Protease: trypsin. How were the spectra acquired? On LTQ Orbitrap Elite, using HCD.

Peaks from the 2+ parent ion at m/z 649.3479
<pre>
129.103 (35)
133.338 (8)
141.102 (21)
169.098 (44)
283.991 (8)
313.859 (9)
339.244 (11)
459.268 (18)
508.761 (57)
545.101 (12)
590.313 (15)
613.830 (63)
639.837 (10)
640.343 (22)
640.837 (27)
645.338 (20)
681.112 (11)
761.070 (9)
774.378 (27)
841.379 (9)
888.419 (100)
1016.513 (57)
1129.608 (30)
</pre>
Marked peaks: a2 = 141.102, b2 = 169.098, y4 = 459.268, y9²⁺ = 508.761, y11²⁺ = 613.830, p-H2O²⁺ = 640.343, p-NH3²⁺ = 640.837, y6 = 645.338, y7 = 774.378, y8 = 888.419, y9 = 1016.513, y10 = 1129.608
Match: APIKNEADNGLR (firm, 99%)
Mass error: +2.0 ppm | Intensity explained: 78% | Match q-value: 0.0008 | Observed mass: 1296.681 Da